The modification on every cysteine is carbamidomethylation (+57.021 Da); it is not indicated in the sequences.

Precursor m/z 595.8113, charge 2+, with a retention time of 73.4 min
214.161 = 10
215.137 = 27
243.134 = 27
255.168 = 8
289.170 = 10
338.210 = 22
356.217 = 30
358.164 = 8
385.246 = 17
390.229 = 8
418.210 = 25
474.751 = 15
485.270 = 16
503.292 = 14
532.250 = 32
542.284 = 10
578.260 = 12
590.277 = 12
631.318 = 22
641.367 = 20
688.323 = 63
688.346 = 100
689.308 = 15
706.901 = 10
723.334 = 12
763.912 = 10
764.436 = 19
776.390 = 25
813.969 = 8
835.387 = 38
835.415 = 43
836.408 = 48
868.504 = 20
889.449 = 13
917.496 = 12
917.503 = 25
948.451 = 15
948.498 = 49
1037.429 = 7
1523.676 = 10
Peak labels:
ion	m/z
y6	688.35
y8	948.50
y7	835.42
y4	532.25
b3	356.22
a2	215.14
b2	243.13
y3	418.21
b3-18	338.21
y5	631.32
b6-18	641.37
b4-18	485.27
y8^2+	474.75
b4	503.29
y2	289.17
Likeliest peptide: EILFGVNENR, 99%
PTMs: none
Chemical formula: C52H83N15O17
Bond coverage: 7 of 9
Protein: ATPase H+ transporting lysosomal 31 kDa V1 subunit E (D915_010873, A0A2H1BRQ1)
Species: Fasciola hepatica
Neutral mass: 1189.608 Da
Order not shown by the fragments: E1-I2, N9-R10

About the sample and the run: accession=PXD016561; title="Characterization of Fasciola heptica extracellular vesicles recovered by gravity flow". The sample was prepared from Fasciola hepatica. Sample conditions: material: extracellular vesicles from excretory-secretory products; time: adult stage, 5 h culture; extract: gravity flow dialysis isolation. The peptides result from digestion with trypsin.